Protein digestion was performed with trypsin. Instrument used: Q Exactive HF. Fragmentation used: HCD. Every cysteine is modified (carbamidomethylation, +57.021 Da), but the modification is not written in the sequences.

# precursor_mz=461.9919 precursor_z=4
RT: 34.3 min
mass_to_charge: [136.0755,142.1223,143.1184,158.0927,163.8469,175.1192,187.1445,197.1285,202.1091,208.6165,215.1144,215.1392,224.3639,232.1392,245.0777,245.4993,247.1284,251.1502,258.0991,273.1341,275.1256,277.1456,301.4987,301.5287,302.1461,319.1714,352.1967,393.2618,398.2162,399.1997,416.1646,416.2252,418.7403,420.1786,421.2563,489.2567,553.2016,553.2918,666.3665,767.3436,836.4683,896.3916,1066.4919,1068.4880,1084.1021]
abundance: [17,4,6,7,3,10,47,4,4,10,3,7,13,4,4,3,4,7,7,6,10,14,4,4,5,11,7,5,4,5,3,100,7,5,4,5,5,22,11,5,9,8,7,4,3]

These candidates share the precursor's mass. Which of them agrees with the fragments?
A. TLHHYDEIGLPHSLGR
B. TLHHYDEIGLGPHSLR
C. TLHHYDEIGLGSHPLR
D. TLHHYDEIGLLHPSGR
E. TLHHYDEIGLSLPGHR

Chosen: D (TLHHYDEIGLLHPSGR).

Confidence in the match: confident, 99%
Fragment annotation: 136.0755 is imm Y, 158.0927 is y1-NH3, 175.1192 is y1, 187.1445 is a2, 197.1285 is b2-H2O, 208.6165 is y4²⁺, 215.1144 is y2-NH3, 215.1392 is b2, 232.1392 is y2, 245.0777 is internal DE, 247.1284 is internal HH-CO, 251.1502 is internal LH, 275.1256 is internal HH, 277.1456 is y5²⁺, 302.1461 is y3-NH3, 319.1714 is y3, 352.1967 is b3, 398.2162 is y4-H2O, 399.1997 is y4-NH3, 416.2252 is y4, 418.7403 is y8²⁺, 421.2563 is internal GLLH, 489.2567 is b4, 553.2918 is y5, 666.3665 is y6, 767.3436 is b6, 836.4683 is y8, 896.3916 is b7, 1066.4919 is b9